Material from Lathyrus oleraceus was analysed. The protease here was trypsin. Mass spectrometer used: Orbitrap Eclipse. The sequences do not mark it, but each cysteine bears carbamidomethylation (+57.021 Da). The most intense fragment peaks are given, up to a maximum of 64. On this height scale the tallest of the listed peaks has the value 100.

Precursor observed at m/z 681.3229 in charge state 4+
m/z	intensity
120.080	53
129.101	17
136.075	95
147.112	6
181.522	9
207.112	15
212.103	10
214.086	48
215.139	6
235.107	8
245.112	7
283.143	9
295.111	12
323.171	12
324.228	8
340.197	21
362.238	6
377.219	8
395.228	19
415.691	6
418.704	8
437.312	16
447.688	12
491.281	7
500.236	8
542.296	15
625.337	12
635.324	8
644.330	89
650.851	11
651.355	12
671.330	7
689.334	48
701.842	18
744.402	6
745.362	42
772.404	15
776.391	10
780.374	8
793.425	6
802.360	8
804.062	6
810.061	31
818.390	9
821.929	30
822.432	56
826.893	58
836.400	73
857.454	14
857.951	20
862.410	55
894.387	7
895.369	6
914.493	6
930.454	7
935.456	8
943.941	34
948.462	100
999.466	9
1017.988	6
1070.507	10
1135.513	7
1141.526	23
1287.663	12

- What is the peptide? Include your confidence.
  FM(ox)PPSIFYAYSDPNKPASSDESKK - 99%

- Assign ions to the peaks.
  948.462 is y_9 | 136.075 is immonium Y | 644.330 is y_12++ | 836.400 is b_7 | 826.893 is y_15++ | 862.410 is y_16++ | 120.080 is immonium F | 689.334 is b_6 | 745.362 is y_14++ | 943.941 is y_17++ | 810.061 is y_22+++ | 340.197 is PNK internal | 395.228 is PPSI internal | 701.842 is y_13++ | 129.101 is y_1-H2O | 207.112 is YA-CO internal | 542.296 is PPSIF internal | 772.404 is b_7-CH4SO | 625.337 is b_6-CH4SO | 1287.663 is y_12 | 295.111 is b_2 | 212.103 is PN internal | 1070.507 is b_9 | 999.466 is b_8 | 818.390 is b_7-H2O | 780.374 is y_7 | 635.324 is y_12-H2O++ | 235.107 is YA internal | 930.454 is y_9-H2O | 491.281 is y_4 | 671.330 is b_6-H2O | 362.238 is y_3 | 147.112 is y_1

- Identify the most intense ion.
  That peak, m/z 948.462, is y_9: the last 9 residues (PASSDESKK), charge 1+.

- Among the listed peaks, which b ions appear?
  b2, b6, b7, b8 and b9.